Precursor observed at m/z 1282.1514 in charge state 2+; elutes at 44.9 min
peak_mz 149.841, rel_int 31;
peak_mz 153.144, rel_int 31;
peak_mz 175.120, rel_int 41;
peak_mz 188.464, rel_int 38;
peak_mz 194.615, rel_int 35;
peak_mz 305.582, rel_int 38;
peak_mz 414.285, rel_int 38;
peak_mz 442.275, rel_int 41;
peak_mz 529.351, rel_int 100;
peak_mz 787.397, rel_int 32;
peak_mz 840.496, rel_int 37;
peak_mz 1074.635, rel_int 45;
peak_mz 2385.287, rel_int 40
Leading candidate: [TMTpro]-HETDMFNQSTVEPVDQLLR (confidence 90%)
Mods: a TMTpro tag on the N-terminus; Chemical formula: C104[13C]7H176N28[15N]2O37S; Monoisotopic mass: 2562.2709 Da; Error: +6.8 ppm; Share of listed intensity explained: 53%; Bond coverage: 5 of 18; Residues the ladder does not order: E2-D4, M5-E12, P13-D15, Q16-L18
Fragment annotation: 529.351 = y4, 175.120 = y1, 442.275 = b1, 414.285 = a1, 840.496 = y7, 787.397 = b4

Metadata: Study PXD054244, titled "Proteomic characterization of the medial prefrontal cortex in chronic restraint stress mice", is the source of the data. Sampled organism(s): Mus musculus. Experimental condition: material: medial prefrontal cortex. The peptides come from proteins digested with trypsin. The experiment used Orbitrap Fusion Lumos as its mass spectrometer.